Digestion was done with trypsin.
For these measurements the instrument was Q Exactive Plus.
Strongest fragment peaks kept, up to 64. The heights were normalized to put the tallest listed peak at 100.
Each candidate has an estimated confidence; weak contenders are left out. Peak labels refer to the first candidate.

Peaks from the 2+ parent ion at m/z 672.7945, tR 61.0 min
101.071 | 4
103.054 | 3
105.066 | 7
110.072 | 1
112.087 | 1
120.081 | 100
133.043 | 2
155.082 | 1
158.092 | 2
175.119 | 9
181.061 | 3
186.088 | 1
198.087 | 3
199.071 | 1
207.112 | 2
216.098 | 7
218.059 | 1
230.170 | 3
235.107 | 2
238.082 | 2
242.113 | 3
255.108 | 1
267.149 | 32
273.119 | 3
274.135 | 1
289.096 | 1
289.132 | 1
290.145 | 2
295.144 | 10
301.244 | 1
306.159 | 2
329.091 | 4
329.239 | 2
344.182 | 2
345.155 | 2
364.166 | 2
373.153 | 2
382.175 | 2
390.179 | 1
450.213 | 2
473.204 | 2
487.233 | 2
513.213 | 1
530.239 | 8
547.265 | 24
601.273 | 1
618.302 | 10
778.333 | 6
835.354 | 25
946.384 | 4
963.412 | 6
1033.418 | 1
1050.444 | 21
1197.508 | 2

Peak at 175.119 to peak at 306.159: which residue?
The step is 131.040; methionine (M) has residue mass 131.040 and matches it.

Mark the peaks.
imm. Q = 101.07, imm. R-NH3 = 112.09, imm. F = 120.08, imm. C(cam) = 133.04, internal PG = 155.08, y1-NH3 = 158.09, y1 = 175.12, internal QG = 186.09, internal SQ-H2O = 198.09, internal FS-CO = 207.11, internal SQ = 216.10, internal GC[+57.0215] = 218.06, internal FS = 235.11, internal PGS = 242.11, internal SQG-H2O = 255.11, a2 = 267.15, internal SQG = 273.12, internal GC[+57.0215]A = 289.10, y2-NH3 = 289.13, b2 = 295.14, y2 = 306.16, b3-H2O = 364.17, internal PGSM = 373.15, b3 = 382.18, y4 = 450.21, y9-H2O++ = 473.20, y5-NH3 = 530.24, y5 = 547.27, y6-NH3 = 601.27, y6 = 618.30, y7 = 778.33, y8 = 835.35, y9-NH3 = 946.38, y9 = 963.41, y10-NH3 = 1033.42, y10 = 1050.44, y11 = 1197.51

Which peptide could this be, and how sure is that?
FFSQGC[+57.0215]APGSMR
ID confidence: firm